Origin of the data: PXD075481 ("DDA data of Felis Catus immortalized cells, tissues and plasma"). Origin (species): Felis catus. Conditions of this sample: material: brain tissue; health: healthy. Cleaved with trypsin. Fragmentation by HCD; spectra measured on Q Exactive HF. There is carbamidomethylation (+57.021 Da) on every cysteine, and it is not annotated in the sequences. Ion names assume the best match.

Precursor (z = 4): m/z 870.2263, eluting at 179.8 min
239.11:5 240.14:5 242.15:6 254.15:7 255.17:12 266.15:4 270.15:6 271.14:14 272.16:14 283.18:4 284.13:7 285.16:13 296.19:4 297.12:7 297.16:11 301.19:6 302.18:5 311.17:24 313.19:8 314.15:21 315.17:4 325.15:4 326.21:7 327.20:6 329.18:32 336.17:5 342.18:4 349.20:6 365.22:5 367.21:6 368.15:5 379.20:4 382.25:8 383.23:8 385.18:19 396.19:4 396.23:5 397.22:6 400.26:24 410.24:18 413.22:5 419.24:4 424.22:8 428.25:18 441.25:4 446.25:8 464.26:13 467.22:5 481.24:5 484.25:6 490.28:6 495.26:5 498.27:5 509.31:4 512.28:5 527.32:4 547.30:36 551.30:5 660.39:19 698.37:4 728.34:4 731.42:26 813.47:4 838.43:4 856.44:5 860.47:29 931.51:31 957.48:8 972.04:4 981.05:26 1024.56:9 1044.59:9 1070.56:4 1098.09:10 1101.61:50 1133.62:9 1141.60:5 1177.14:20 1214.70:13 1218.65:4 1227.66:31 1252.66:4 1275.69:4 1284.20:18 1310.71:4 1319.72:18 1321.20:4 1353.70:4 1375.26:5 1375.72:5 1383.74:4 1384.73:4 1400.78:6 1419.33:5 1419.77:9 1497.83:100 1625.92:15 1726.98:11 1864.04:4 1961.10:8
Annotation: 419.24 [y3 +LMR]; 490.28 [y4 +A]; 547.30 [y5 +G]; 660.39 [y6 +L]; 731.42 [y7 +A]; 860.47 [y8 +E]; 931.51 [y9 +A]; 1044.59 [y10 +L]; 1101.61 [y11 +G]; 1214.70 [y12 +I]; 1400.78 [y13 +W]; 1497.83 [y14 +P]; 1625.92 [y15 +K]; 813.47 [y15++]; 1726.98 [y16 +T]; 1864.04 [y17 +H]; 981.05 [y18++ +P]; 1098.09 [y20++ +FS]; 1133.62 [y21++ +A]; 1177.14 [y22++ +S]; 1227.66 [y23++ +T]; 1284.20 [y24++ +L]; 1319.72 [y25++ +A]; 1383.74 [y26++ +Q]; 272.16 [b3 +SLA]; 329.18 [b4 +G]; 428.25 [b5 +V]; 527.32 [b6 +V]; 972.04 [y18-H2O++]; 1218.65 [y23-H2O++]; 1275.69 [y24-NH3++]; 1310.71 [y25-H2O++]; 254.15 [b3-H2O]; 311.17 [b4-H2O]; 410.24 [b5-H2O]; 509.31 [b6-H2O]; 301.19 [a4]; 400.26 [a5]; 239.11 [internal-HT]; 242.15 [internal-LAG]; 271.14 [internal-AQA]; 285.16 [internal-VNA]; 313.19 [internal-VVN]; 314.15 [internal-NAQ]; 327.20 [internal-TKP]; 336.17 [internal-PHT]; 349.20 [internal-HTK-H2O]; 367.21 [internal-HTK]; 385.18 [internal-NAQA]; 413.22 [internal-VNAQ]; 464.26 [internal-PHTK]
Leading candidate: SLAGVVNAQALTSAFSPHTKPWIGLAEALGALMR, probability 99%
PTMs: none | Calculated monoisotopic mass: 3476.8602 Da | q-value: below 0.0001 | Protein: D-3-phosphoglycerate dehydrogenase (PHGDH, A0ABI8A0S0) | Organism: Felis catus